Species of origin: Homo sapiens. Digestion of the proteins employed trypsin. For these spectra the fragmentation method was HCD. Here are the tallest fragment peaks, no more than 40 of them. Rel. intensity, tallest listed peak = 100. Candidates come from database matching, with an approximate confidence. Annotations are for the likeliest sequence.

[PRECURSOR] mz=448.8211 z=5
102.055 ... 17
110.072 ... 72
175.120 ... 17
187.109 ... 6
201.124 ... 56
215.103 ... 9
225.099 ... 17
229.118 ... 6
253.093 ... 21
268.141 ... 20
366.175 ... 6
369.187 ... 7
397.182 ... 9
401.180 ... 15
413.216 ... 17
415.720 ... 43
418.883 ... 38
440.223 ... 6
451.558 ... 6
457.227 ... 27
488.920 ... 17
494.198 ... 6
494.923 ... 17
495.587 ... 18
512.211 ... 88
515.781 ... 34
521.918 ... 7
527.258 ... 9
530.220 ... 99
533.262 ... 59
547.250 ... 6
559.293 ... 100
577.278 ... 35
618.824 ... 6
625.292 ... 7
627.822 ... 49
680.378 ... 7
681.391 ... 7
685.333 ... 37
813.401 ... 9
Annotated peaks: 175.12 (y1 +R), 577.28 (y5), 415.72 (y7²⁺ +PR), 515.78 (y9²⁺ +SL), 559.29 (y10²⁺ +S), 627.82 (y11²⁺ +H), 418.88 (y11³⁺), 685.33 (y12²⁺ +D), 457.23 (y12³⁺), 494.92 (y13³⁺ +L), 533.26 (y14³⁺ +D), 530.22 (b4), 813.40 (y7-NH3), 618.82 (y11-H2O²⁺), 268.14 (b2-H2O), 397.18 (b3-H2O), 512.21 (b4-H2O), 625.29 (b5-H2O), 102.06 (a1), 201.12 (int. SL), 225.10 (int. HS), 229.12 (int. DL), 253.09 (int. DH), 366.18 (int. LDH), 401.18 (int. RED), 110.07 (H immonium)
Putative peptide: EREDLDLDHSSLPRPMSSR 99%
Mass error: +1.8 ppm; Share of listed intensity explained: 87%; Bonds covered: 10 of 18; From protein: Polycystin-2 (PKD2, Q13563); Residues: 785-803; Species: Homo sapiens; Measured neutral mass: 2239.069 Da; Residues whose order the peaks leave open: E1-D4, S11-L12, P13-R14, P15-S18